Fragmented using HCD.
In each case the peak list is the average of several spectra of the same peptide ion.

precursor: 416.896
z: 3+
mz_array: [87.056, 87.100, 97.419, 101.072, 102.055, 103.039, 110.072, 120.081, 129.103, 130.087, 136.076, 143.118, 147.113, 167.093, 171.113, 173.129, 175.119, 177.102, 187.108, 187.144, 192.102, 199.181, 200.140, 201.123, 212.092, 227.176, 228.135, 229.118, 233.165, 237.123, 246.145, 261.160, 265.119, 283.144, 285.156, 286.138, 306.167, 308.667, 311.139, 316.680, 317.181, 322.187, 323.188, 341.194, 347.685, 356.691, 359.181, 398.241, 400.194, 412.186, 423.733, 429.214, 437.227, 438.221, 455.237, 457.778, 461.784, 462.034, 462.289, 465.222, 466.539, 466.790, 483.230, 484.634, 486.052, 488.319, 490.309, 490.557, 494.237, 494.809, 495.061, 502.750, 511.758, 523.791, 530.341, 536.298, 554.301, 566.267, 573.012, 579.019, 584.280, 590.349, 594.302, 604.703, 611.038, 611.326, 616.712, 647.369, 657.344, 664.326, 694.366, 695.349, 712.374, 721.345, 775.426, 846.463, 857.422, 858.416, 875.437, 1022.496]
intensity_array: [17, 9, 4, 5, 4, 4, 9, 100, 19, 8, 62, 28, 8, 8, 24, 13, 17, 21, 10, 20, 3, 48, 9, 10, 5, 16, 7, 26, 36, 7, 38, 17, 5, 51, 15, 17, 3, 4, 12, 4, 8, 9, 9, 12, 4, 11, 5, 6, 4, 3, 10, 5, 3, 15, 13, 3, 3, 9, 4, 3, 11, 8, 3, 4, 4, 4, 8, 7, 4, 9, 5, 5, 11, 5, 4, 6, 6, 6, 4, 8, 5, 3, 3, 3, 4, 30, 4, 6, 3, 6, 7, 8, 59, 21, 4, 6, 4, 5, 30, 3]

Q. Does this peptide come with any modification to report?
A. Yes - carbamidomethylation on H9.

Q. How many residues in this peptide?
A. The peptide has 10 residues.

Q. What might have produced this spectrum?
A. ILFYTGVNH[+57.0215]K
Assignment confidence: very high, 99%
Lower-ranked matches: none in contention

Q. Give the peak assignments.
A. {"imm(F)": 120.081, "imm(Y)": 136.076, "y6": 712.374, "int. FY-CO": 283.144, "a2": 199.181, "int. LF-CO": 233.165, "y7": 875.437, "y5": 611.326, "y1-H2O": 129.103, "int. LF": 261.160, "imm(N)": 87.056, "b2": 227.176, "y7^2": 438.221, "y3": 455.237, "y2": 341.194, "int. FY": 311.139, "y6^2": 356.691, "y8^2": 511.758, "y2-H2O": 323.188, "imm(H)": 110.072, "y1": 147.113, "y1-NH3": 130.087, "y6-H2O": 694.366, "int. YT-CO": 237.123, "y4-H2O": 536.298, "y4": 554.301, "y7-H2O^2": 429.214, "int. YT": 265.119, "y8-H2O^2": 502.750, "y7-NH3": 858.416, "y6-H2O^2": 347.685, "y7-H2O": 857.422, "y5-NH3": 594.302, "y3-H2O": 437.227, "y5^2": 306.167, "int. FYT": 412.186, "y8": 1022.496, "int. GVNH[+57.0215]": 465.222}

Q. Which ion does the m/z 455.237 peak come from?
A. m/z 455.237 is assigned as y3, that is, the last 3 residues (NHK), charge 1+.

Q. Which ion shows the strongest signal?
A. The ion observed at m/z 120.081 is imm(F). It represents the immonium ion of phenylalanine.

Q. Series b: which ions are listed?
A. b2.